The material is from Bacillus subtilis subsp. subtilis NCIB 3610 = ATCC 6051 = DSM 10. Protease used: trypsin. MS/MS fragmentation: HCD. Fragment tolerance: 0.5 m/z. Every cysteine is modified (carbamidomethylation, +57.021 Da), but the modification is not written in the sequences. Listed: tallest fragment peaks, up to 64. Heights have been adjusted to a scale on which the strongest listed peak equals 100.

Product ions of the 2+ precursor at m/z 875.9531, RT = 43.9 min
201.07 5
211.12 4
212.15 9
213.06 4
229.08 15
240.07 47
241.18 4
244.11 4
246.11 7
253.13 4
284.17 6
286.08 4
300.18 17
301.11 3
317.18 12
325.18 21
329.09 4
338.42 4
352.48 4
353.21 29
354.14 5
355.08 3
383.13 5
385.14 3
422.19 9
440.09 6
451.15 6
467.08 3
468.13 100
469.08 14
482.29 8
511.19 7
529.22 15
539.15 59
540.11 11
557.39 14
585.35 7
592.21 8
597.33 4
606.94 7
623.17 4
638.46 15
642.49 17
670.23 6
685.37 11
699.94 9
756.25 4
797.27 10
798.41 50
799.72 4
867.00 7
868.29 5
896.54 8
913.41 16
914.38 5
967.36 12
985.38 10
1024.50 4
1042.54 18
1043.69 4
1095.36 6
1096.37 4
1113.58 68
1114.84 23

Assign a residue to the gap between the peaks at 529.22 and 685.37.
The match is arginine (R): gap 156.15, residue mass 156.10.

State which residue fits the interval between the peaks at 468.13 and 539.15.
The peaks are 71.02 apart, matching alanine (A) with residue mass 71.04.

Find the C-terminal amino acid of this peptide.
K, that is, lysine.

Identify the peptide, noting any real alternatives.
[Gln->pyro-Glu]-QQIDAVAEDLRPDAVK - confident

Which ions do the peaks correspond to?
b4 468.13, y10 1113.58, b5 539.15, y7 798.41, b2 240.07, b3 353.21, a3 325.18, y9 1042.54, y12(2+) 642.49, y3-NH3 300.18, y8 913.41, b6 638.46, y5 529.22, y2-NH3 229.08, y10(2+) 557.39, b4 M+1 469.08, y3 317.18, b5 M+1 540.11, y6 685.37, a2 212.15, y13(2+) 699.94, y8-NH3 896.54, y2 246.11, prec-H2O(2+) 867.00, y11(2+) 606.94, a4 440.09, b4-NH3 451.15, y8 M+1 914.38, b3 M+1 354.14, y9-H2O 1024.50, y9 M+1 1043.69

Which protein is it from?
Hydroxymethylpyrimidine/phosphomethylpyrimidine kinase (thiD, O31620), residues 62 to 77.

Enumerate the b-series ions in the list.
b2, b3, b4, b5 and b6.

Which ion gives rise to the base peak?
That peak, m/z 468.13, is b4: the first 4 residues (QQID), charge 1+.